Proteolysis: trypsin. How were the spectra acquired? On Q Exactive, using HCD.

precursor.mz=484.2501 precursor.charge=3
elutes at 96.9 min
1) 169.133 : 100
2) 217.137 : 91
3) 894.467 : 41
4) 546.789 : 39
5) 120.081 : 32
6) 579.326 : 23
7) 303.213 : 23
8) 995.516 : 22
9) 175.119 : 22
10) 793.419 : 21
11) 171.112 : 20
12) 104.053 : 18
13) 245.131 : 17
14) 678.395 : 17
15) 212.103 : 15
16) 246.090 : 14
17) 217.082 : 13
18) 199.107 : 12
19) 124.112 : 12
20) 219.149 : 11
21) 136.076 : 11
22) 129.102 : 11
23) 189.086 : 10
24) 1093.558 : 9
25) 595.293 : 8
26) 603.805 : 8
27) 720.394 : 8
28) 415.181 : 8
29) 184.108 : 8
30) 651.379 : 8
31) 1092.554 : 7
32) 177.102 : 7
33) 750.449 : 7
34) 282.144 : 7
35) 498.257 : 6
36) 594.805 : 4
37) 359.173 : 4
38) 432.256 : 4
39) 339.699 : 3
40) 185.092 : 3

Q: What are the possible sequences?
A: IMNPTTDVFEKR
Match probability: 99%

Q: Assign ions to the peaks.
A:
104.053  imm M
120.081  imm F
171.112  int. PT-CO
175.119  y1
184.108  int. NP-CO
189.086  int. TD-CO
199.107  int. PT
212.103  int. NP
217.082  int. TD
217.137  a2
245.131  b2
246.090  int. MN
303.213  y2
339.699  y5^2
359.173  b3
415.181  int. PTTD
432.256  y3
498.257  y8^2
546.789  y9^2
579.326  y4
594.805  y10-H2O^2
595.293  y10-NH3^2
603.805  y10^2
678.395  y5
793.419  y6
894.467  y7
995.516  y8
1092.554  y9
1093.558  y9 isotope

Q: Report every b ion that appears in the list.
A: b2 and b3.

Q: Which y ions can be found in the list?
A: y1, y2, y3, y4, y5, y6, y7, y8, y9 and y10.

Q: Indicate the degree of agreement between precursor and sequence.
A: Taking 484.2501 as the calculated m/z, the error equals -0.1 ppm.